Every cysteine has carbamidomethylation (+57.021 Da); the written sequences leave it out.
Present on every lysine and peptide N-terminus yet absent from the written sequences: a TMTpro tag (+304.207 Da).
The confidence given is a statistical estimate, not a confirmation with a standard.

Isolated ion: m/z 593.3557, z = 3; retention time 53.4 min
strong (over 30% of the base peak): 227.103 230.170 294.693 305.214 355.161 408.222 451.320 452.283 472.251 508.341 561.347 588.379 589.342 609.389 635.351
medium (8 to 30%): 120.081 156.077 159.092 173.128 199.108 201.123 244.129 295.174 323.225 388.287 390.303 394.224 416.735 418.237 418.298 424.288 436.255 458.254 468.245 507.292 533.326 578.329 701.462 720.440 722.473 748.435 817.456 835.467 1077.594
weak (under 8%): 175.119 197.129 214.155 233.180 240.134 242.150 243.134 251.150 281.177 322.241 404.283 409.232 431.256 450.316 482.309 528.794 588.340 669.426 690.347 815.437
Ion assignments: {"451.320": "y1+", "588.379": "y2+", "294.693": "y2++", "701.462": "y3+", "436.255": "b1+", "507.292": "b2+", "578.329": "b3+", "635.351": "b4+", "748.435": "b5+", "835.467": "b6+", "1077.594": "b8+", "817.456": "b6-H2O+", "720.440": "a5+", "242.150": "internal AGI", "305.214": "intact tag"}
Best hit: MAAGISLELHK
Certainty: secure, 99%
Formula: C67[13C]14H138N16[15N]4O21S; Monoisotopic mass: 1777.0417 Da; Error: +2.0 ppm; Intensity explained: 32%; Protein match: Retinoid-inducible serine carboxypeptidase (Scpep1, Q920A6); Protein positions: 172-182; Protein's organism: Rattus norvegicus; Precursor neutral mass: 1777.045 Da; Residues the ladder does not order: L7-E8

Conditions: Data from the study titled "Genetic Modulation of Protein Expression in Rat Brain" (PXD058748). Derived from Rattus norvegicus. Recorded for this sample: material: whole brain. Proteins were subjected to digestion with trypsin. Instrument: Orbitrap Fusion, HCD.